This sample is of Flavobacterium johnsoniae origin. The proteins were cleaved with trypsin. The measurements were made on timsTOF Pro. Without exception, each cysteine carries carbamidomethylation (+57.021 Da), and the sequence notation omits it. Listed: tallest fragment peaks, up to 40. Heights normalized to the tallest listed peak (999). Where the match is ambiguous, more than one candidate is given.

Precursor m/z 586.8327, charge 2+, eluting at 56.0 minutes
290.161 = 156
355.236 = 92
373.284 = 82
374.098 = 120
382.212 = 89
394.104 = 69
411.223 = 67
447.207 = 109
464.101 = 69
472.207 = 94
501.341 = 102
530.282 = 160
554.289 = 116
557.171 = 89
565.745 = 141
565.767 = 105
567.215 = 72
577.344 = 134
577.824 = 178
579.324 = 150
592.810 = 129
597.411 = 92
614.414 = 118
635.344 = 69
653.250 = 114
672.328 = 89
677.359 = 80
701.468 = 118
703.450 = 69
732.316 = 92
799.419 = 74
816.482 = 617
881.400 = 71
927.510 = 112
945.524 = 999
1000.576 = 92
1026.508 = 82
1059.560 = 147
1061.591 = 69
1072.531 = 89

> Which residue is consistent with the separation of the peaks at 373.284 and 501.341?
The spacing comes out at 128.057. That corresponds to glutamine (Q), residue mass 128.059.

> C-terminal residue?
K, lysine.

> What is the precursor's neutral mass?
1171.651 Da [(m/z − 1.00728) × 2].

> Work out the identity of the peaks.
945.52 = y(8) | 816.48 = y(7) | 577.82 = prec-H2O(2+) | 530.28 = y(9)(2+) | 1059.56 = y(9) | 614.41 = y(5) | 701.47 = y(6) | 927.51 = y(8)-H2O | 501.34 = y(4) | 472.21 = b(4) | 355.24 = int IQI | 672.33 = b(6) | 373.28 = y(3)

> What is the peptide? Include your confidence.
- LNEDSIQILK (prob. 99%)

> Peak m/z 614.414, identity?
m/z 614.414 represents y(5), namely the last 5 residues (IQILK), charge 1+.

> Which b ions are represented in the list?
b4 and b6.

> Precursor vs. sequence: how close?
Compared with the calculated m/z (586.8297), the error amounts to +5.1 ppm.